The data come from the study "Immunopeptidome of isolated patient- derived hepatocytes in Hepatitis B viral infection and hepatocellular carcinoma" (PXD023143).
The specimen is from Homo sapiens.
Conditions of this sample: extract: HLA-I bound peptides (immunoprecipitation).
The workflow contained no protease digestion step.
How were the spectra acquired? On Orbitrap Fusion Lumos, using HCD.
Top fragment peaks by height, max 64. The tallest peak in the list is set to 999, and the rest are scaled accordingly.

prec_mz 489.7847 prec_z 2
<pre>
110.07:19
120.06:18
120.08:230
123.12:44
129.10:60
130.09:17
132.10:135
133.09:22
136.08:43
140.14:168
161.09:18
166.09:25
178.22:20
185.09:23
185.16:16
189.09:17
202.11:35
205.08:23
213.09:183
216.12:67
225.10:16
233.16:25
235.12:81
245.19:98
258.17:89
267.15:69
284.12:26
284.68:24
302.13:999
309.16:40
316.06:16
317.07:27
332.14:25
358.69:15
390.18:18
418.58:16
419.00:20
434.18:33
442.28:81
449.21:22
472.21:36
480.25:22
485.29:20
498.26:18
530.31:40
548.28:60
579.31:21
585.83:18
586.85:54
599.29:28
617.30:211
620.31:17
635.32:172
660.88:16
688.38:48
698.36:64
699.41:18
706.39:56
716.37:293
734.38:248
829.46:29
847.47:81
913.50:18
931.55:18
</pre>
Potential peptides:
1. HPDVVSVIL (confidence 0.99)
Calculated monoisotopic mass: 977.5546 Da
Precursor mass error: +0.3 ppm
Matched intensity: 35%
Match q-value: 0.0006
Organism: Homo sapiens
Precursor neutral mass: 977.555 Da
Order not shown by the fragments: H1-P2, D3-V4
Marked peaks:
<pre>
110.07:19 Imm-H
120.06:18 unassigned
120.08:230 unassigned
123.12:44 unassigned
129.10:60 unassigned
130.09:17 unassigned
132.10:135 y(1)+
133.09:22 unassigned
136.08:43 unassigned
140.14:168 unassigned
161.09:18 unassigned
166.09:25 unassigned
178.22:20 unassigned
185.09:23 unassigned
185.16:16 unassigned
189.09:17 unassigned
202.11:35 unassigned
205.08:23 unassigned
213.09:183 unassigned
216.12:67 unassigned
225.10:16 unassigned
233.16:25 unassigned
235.12:81 b(2)+
245.19:98 y(2)+
258.17:89 unassigned
267.15:69 unassigned
284.12:26 unassigned
284.68:24 unassigned
302.13:999 unassigned
309.16:40 b(6)-H2O++
316.06:16 unassigned
317.07:27 unassigned
332.14:25 b(3)-H2O+
358.69:15 b(7)-H2O++
390.18:18 unassigned
418.58:16 unassigned
419.00:20 unassigned
434.18:33 unassigned
442.28:81 unassigned
449.21:22 b(4)+
472.21:36 unassigned
480.25:22 unassigned
485.29:20 unassigned
498.26:18 PDVVS internal
530.31:40 unassigned
548.28:60 b(5)+
579.31:21 unassigned
585.83:18 unassigned
586.85:54 unassigned
599.29:28 unassigned
617.30:211 b(6)-H2O+
620.31:17 unassigned
635.32:172 b(6)+
660.88:16 unassigned
688.38:48 unassigned
698.36:64 unassigned
699.41:18 unassigned
706.39:56 a(7)+
716.37:293 b(7)-H2O+
734.38:248 b(7)+
829.46:29 b(8)-H2O+
847.47:81 b(8)+
913.50:18 unassigned
931.55:18 unassigned
</pre>